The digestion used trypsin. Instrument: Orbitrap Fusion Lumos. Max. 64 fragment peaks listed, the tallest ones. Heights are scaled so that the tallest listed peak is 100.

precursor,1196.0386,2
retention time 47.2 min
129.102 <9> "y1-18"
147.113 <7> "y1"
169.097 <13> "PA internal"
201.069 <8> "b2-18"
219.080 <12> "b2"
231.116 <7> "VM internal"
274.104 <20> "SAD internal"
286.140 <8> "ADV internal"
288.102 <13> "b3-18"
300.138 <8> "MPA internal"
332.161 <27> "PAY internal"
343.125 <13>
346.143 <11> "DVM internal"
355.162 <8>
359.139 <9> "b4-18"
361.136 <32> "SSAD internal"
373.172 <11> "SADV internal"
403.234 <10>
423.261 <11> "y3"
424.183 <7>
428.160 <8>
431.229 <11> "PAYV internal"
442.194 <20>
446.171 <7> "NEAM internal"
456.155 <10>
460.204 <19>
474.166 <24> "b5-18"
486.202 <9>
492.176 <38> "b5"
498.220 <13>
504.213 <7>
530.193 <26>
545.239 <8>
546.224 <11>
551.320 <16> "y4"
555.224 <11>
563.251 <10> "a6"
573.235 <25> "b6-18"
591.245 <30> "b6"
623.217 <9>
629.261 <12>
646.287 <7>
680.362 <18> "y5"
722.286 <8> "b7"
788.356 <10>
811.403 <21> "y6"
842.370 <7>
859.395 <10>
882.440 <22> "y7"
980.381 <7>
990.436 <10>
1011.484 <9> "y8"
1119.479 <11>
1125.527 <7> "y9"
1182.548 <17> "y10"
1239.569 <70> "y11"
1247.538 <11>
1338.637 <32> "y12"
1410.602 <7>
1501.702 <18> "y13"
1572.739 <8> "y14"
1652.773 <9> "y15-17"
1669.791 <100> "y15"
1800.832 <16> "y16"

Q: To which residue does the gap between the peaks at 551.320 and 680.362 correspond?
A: Gap: 129.042 | Match: glutamate (E) | Residue mass: 129.043

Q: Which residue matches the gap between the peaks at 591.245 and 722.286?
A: It works out to 131.041, which fits methionine (M) (residue mass 131.040).

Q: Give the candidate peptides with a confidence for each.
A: MSSADVMPAYVGGNEAMEQYLK
Match confidence: 99%
Alternatives: none in contention

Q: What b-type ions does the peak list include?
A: b2, b5, b6 and b7.

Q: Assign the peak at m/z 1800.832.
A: The m/z 1800.832 peak is y16, meaning the last 16 residues (MPAYVGGNEAMEQYLK), charge 1+.